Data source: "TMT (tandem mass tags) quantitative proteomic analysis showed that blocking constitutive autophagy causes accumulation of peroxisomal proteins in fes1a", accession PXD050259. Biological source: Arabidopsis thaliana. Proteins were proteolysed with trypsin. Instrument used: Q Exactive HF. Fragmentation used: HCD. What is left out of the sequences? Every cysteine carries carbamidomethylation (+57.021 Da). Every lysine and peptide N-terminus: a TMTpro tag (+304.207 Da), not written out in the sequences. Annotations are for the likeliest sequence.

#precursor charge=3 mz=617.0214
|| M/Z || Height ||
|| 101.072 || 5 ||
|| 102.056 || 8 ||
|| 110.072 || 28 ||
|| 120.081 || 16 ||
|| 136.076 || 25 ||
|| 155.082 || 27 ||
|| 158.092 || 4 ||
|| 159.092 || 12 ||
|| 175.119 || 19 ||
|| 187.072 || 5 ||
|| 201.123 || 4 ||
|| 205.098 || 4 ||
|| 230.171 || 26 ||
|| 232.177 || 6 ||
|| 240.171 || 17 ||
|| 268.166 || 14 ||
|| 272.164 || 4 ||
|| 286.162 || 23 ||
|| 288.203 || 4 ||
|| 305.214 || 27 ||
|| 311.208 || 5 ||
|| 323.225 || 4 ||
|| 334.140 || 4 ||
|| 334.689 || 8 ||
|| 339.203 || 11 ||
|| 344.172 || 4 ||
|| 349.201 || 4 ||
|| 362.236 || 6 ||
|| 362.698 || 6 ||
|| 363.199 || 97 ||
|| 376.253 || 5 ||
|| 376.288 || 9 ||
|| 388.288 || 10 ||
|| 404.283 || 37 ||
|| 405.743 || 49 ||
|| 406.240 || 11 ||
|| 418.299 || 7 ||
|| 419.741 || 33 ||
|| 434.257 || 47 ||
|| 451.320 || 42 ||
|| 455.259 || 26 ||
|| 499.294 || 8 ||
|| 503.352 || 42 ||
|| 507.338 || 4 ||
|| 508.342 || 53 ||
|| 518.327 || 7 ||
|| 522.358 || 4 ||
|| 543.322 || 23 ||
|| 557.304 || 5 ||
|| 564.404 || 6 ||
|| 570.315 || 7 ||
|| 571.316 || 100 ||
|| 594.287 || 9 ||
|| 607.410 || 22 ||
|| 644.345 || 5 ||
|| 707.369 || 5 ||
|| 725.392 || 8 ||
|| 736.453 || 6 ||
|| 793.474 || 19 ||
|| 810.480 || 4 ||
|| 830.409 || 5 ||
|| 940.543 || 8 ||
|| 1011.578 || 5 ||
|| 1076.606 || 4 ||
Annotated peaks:
451.32 y1+
508.34 y2+
607.41 y3+
736.45 y4+
793.47 y5+
940.54 y6+
1011.58 y7+
434.26 b1+
571.32 b2+
286.16 b2++
334.69 b3++
725.39 b4+
363.20 b4++
419.74 b5++
455.26 b6++
557.30 b8++
543.32 a2+
155.08 internal-PG
187.07 internal-GE
205.10 internal-FG
268.17 internal-PGI
334.14 internal-FGE
339.20 internal-PGIA
102.06 immonium E
110.07 immonium H
120.08 immonium F
305.21 cleaved tag
Putative peptide: EHPGIAFGEVGK 99%
Modifications: only the fixed ones | Formula: C72[13C]14H135N17[15N]4O23 | Explained intensity: 63% | Cleavages seen: 11 of 11 | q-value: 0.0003 | Protein: FACT complex subunit SSRP1 (SSRP1, Q05153) | Location: 583-594 | Measured neutral mass: 1848.042 Da | Order taken from the database: none